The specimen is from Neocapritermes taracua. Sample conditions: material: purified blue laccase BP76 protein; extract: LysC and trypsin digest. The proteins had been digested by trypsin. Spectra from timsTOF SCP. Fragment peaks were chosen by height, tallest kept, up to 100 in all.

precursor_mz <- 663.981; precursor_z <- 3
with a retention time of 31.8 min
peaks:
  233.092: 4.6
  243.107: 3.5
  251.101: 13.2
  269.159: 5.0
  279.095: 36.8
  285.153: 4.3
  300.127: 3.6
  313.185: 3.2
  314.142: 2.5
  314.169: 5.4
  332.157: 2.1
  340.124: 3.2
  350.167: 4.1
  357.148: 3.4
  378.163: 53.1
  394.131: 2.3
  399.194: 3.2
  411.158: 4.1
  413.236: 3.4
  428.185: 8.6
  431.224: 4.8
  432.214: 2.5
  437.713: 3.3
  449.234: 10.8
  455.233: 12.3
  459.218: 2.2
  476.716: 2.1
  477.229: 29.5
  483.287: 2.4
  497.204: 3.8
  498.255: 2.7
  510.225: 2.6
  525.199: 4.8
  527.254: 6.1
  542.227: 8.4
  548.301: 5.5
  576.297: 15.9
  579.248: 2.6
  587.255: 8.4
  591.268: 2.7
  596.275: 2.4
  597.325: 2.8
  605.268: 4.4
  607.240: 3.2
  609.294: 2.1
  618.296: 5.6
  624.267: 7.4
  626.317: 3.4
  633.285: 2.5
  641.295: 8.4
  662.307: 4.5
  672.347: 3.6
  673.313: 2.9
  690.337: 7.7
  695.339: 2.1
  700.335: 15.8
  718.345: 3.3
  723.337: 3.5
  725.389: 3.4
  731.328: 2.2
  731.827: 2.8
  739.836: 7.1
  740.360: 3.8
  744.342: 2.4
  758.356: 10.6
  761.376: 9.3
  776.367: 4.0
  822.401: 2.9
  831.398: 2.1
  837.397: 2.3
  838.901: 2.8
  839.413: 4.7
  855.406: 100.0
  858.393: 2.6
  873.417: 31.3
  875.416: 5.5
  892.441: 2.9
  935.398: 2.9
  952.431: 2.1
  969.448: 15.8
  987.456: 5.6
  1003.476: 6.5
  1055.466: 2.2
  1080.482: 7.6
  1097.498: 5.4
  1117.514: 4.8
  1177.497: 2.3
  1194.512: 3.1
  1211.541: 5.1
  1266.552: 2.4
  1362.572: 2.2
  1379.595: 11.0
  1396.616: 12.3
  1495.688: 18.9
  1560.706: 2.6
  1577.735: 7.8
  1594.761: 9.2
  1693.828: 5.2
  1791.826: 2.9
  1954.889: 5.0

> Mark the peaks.
269.159 -> y2 +IH; 455.233 -> y3 +W; 618.296 -> y4 +Y; 776.367 -> y6 +GT; 873.417 -> y7 +P; 987.456 -> y8 +N; 279.095 -> b2 +YD; 378.163 -> b3 +V; 477.229 -> b4 +V; 576.297 -> b5 +V; 690.337 -> b6 +N; 761.376 -> b7 +A; 875.416 -> b8 +N; 1003.476 -> b9 +Q; 1117.514 -> b10 +N; 758.356 -> y6-18; 855.406 -> y7-18; 969.448 -> y8-18; 1097.498 -> y9-18; 1211.541 -> y10-18; 1396.616 -> y12-18; 1495.688 -> y13-18; 1594.761 -> y14-18; 1693.828 -> y15-18; 459.218 -> b4-18; 673.313 -> b6-17; 744.342 -> b7-17; 858.393 -> b8-17; 251.101 -> a2; 350.167 -> a3; 449.234 -> a4; 548.301 -> a5; 243.107 -> int(NQ); 285.153 -> int(VNA); 300.127 -> int(NAN); 313.185 -> int(VVN); 314.142 -> int(ANQ); 314.169 -> int(DVV); 357.148 -> int(NQN); 399.194 -> int(VNAN); 413.236 -> int(DVVV); 428.185 -> int(NANQ); 605.268 -> int(PGTYW); 718.345 -> int(PGTYWI)

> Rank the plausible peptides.
YDVVVNANQNPGTYWIH
Confidence in the match: high, 99%
Also possible: n/a